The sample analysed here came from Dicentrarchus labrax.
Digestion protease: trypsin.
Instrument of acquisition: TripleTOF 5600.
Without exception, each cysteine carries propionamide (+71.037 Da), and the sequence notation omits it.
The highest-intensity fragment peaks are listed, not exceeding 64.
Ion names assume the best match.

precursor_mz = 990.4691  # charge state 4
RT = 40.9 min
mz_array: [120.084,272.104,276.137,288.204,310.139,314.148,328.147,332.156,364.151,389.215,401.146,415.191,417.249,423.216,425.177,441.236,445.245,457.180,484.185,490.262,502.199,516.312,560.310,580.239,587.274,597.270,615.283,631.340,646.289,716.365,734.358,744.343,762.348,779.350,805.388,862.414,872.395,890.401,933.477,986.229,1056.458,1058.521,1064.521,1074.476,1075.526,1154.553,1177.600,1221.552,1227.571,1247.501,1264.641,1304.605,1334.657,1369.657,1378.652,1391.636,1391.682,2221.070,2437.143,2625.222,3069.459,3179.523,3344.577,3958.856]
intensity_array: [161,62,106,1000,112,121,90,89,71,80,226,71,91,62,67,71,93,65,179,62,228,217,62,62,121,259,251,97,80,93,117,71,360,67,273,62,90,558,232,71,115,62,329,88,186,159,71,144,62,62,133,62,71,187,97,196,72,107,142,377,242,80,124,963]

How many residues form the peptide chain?
Its length is 34 residues.

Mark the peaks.
288.204: y2 | 516.312: y4 | 631.340: y5 | 805.388: y6 | 933.477: y7 | 1064.521: y8 | 1177.600: y9 | 1264.641: y10 | 1075.526: y18^2 | 2221.070: y19 | 1154.553: y20^2 | 2437.143: y21 | 2625.222: y23 | 1369.657: y24^2 | 3069.459: y27 | 3344.577: y29 | 272.104: b2 | 401.146: b3 | 502.199: b4 | 615.283: b5 | 762.348: b6 | 890.401: b7 | 1074.476: b9 | 1221.552: b10 | 1334.657: b11 | 1391.682: b12 | 1391.636: b25^2 | 1304.605: y23-NH3^2 | 3179.523: y28-H2O | 484.185: b4-H2O | 597.270: b5-H2O | 744.343: b6-H2O | 872.395: b7-H2O | 734.358: a6 | 862.414: a7 | 986.229: parent-NH3^4 | 3958.856: parent | 310.139: int PET-H2O | 328.147: int PET | 389.215: int LFQ | 441.236: int PETL | 445.245: int PSFI | 490.262: int TLFQ | 716.365: int PETLFQ | 120.084: immonium F

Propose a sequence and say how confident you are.
CPETLFQPSFIGMESAGIHETAYNSIMKCDIDIR (high)

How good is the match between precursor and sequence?
The calculated value is m/z 990.4675, and the resulting error is +1.6 ppm.

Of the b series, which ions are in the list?
b2, b3, b4, b5, b6, b7, b9, b10, b11, b12 and b25.

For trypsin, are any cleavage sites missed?
Missed after K28; count 1.

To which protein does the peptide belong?
Uncharacterized protein (LOC127355535, A0A8C4DC22), residues 259 to 292; the same sequence is also encoded elsewhere (other genes: 3).